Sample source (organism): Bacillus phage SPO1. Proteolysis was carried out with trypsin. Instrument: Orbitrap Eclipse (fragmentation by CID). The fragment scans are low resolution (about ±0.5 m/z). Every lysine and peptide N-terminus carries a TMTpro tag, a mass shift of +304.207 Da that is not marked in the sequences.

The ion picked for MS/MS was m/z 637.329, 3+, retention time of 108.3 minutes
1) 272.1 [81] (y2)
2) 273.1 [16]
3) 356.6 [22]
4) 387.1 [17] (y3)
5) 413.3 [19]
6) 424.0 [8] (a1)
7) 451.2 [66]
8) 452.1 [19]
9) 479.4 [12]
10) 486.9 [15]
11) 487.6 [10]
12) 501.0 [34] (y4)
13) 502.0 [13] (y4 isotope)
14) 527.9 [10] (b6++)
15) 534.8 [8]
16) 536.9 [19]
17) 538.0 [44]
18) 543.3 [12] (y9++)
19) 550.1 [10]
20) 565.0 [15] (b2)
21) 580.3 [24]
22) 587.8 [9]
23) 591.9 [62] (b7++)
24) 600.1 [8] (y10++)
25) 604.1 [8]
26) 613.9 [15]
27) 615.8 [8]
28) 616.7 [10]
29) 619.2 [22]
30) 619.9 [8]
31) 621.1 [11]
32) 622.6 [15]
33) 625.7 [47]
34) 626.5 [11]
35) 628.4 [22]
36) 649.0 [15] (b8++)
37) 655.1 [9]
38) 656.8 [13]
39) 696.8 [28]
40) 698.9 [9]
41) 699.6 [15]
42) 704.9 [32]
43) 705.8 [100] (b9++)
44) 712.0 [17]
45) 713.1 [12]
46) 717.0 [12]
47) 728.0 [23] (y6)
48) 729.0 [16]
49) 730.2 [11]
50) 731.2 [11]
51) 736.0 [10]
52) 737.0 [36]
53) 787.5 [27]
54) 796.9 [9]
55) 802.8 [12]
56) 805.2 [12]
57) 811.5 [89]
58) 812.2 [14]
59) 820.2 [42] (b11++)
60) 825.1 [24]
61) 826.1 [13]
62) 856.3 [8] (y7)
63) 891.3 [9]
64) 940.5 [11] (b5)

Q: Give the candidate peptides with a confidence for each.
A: M(ox)LFIDNQNINDPR
P(correct): 0.99

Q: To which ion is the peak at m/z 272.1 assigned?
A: m/z 272.1 is due to y2, that is, the last 2 residues (PR), charge 1+.

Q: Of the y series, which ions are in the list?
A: y2, y3, y4, y6, y7, y9 and y10.

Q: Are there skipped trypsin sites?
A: None present.